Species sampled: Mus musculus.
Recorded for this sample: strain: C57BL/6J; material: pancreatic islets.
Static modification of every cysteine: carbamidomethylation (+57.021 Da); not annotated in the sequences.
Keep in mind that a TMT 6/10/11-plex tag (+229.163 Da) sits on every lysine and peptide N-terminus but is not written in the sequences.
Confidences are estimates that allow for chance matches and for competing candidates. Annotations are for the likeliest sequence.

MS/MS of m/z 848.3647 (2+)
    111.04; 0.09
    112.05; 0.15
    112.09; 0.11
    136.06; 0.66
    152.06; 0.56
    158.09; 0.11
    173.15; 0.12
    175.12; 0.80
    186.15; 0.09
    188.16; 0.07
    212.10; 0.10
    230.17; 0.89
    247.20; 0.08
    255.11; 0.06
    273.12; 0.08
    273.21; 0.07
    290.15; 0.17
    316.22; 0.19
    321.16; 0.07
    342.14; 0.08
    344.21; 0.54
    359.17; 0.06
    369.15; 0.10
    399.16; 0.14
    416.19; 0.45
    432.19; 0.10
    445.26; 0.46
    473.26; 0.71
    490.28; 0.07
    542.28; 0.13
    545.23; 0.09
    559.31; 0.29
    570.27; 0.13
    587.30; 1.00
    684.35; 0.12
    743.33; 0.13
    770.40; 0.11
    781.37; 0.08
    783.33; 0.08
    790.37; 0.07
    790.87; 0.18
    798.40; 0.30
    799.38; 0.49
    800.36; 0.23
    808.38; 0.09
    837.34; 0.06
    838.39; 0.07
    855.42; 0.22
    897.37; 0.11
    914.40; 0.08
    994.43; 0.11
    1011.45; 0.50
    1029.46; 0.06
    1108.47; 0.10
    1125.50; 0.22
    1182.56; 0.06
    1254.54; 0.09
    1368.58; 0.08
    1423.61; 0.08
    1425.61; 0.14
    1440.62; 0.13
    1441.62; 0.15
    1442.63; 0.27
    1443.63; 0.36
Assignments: 175.12 [y1]; 290.15 [y2]; 344.21 [b1]; 473.26 [b2]; 587.30 [b3]; 684.35 [b4]; 798.40 [b5]; 855.42 [b6]; 1182.56 [b9]; 158.09 [y1-NH3]; 273.12 [y2-NH3]; 359.17 [y3-H3PO4]; 416.19 [y4-H3PO4]; 545.23 [y5-H3PO4]; 743.33 [y7-H3PO4]; 800.36 [y8-H3PO4]; 914.40 [y9-H3PO4]; 1011.45 [y10-H3PO4]; 1125.50 [y11-H3PO4]; 1254.54 [y12-H3PO4]; 570.27 [b3-NH3]; 781.37 [b5-NH3]; 838.39 [b6-NH3]; 316.22 [a1]; 445.26 [a2]; 559.31 [a3]; 770.40 [a5]; 799.38 [precursor-H3PO4++]; 212.10 [internal NP]; 112.09 [imm. R-NH3]; 230.17 [whole tag]
ID: NENPNGPTEGS(+79.97)DR (very high)
Cleavages seen: 9 of 12 | Precursor neutral mass: 1694.715 Da | Stretches of unproven order: P7-E9, G10-S11